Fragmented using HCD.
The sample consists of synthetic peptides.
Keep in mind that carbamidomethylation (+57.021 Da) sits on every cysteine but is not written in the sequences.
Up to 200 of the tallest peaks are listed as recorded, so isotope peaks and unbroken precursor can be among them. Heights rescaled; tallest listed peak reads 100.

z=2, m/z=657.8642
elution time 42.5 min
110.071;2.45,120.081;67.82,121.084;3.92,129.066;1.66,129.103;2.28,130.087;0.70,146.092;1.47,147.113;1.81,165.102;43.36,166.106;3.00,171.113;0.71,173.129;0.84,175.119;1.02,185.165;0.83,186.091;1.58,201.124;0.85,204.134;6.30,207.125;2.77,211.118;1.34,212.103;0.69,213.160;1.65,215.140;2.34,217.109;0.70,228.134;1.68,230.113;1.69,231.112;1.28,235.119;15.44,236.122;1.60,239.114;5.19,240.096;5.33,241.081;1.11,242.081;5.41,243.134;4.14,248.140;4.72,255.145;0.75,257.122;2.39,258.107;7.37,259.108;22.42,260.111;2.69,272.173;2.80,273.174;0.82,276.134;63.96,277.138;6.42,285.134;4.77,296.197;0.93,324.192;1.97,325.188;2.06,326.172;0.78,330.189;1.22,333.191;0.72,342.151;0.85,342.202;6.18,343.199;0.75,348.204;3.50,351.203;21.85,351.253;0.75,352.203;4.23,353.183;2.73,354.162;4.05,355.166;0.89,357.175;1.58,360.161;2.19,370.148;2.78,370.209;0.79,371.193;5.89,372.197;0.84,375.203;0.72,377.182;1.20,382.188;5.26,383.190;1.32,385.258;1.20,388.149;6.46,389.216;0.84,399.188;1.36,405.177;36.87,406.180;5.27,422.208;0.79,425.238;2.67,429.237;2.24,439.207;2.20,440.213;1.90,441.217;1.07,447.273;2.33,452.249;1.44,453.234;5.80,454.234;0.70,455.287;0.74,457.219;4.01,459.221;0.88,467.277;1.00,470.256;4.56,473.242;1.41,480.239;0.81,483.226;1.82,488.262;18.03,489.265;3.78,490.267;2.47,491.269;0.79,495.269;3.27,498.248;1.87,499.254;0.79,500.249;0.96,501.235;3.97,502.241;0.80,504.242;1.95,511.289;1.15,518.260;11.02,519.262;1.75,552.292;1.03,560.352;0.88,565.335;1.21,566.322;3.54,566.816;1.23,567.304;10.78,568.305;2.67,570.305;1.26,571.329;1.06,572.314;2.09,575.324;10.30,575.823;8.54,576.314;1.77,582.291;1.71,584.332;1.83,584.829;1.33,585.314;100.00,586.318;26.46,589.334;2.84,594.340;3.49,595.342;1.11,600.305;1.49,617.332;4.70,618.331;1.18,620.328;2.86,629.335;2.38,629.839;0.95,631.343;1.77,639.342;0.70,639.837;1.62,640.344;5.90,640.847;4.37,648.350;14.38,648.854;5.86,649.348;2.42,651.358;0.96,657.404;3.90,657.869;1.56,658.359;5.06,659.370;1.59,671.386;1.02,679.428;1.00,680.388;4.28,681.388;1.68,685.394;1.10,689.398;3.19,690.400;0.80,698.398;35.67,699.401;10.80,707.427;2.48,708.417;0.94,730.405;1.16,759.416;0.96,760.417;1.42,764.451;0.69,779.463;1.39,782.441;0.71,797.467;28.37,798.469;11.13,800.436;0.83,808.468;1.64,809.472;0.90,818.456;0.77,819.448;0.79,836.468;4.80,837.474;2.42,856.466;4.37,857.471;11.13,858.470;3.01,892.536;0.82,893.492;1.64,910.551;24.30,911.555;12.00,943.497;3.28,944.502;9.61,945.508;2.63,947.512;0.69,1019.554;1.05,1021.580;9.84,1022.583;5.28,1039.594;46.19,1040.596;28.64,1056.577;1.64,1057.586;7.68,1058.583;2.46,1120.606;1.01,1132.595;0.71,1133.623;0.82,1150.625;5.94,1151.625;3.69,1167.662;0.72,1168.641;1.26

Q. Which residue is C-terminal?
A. Lysine, i.e. K.

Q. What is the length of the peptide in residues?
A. A total of 11 residues.

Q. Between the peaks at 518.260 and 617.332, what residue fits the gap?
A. The spacing of 99.072 matches valine (V), whose residue mass is 99.068.

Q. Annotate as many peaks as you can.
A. y(1) 147.113 | y(2) 204.134 | y(3) 351.203 | y(4) 488.262 | y(5) 585.314 | y(6) 698.398 | y(7) 797.467 | y(8) 910.551 | y(9) 1039.594 | y(10) 1167.662 | y(10)^2 584.332 | b(2) 276.134 | b(3) 405.177 | b(4) 518.260 | b(5) 617.332 | y(1)-18 129.103 | y(1)-17 130.087 | y(3)-18 333.191 | y(9)-18 1021.580 | y(10)-18^2 575.324 | b(2)-17 259.108 | b(3)-17 388.149 | b(4)-18 500.249 | b(4)-17 501.235 | b(5)-17 600.305 | a(2) 248.140 | a(3) 377.182 | a(4) 490.267 | a(5) 589.334 | parent^2 657.869 | int. LV-28 185.165 | int. PH-28 207.125 | int. LV 213.160 | int. EL-28 215.140 | int. QE-28 230.113 | int. PH 235.119 | int. QE-18 240.096 | int. EL 243.134 | int. QE 258.107 | int. HF 285.134 | int. ELV-18 324.192 | int. ELV 342.202 | int. LPH 348.204 | int. QEL-18 353.183 | int. QEL 371.193 | int. PHF 382.188 | int. PHFG 439.207 | int. VLPH 447.273 | int. ELVL 455.287 | int. LPHF 495.269 | imm H 110.071 | imm F 120.081 | imm F 13C 121.084 | int. PH 13C 236.122 | b(2)-17 13C 260.111 | b(2) 13C 277.138 | y(3) 13C 352.203 | int. QEL 13C 372.197 | int. PHF 13C 383.190 | b(3) 13C 406.180 | y(4) 13C 489.265 | a(4) 13C 491.269 | b(4)-17 13C 502.241 | b(4) 13C 519.262 | y(10)-18^2 13C 575.823 | y(10)^2 13C 584.829 | y(5) 13C 586.318 | b(5) 13C 618.331 | y(6) 13C 699.401 | y(7) 13C 798.469 | y(8) 13C 911.555 | y(9)-18 13C 1022.583 | y(9) 13C 1040.596

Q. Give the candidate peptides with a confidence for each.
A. FQELVLPHFGK
ID confidence: 99%
Alternatives: none

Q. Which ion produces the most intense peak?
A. At m/z 585.314 the ion is y(5), which denotes the last 5 residues (PHFGK), charge 1+.

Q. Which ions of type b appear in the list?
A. b2, b3, b4 and b5.

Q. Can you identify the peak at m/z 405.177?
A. m/z: 405.177 | Ion: b(3) | Description: the first 3 residues (FQE), charge 1+

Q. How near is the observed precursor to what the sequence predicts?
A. Theory gives m/z 657.8639; the error is then +0.5 ppm.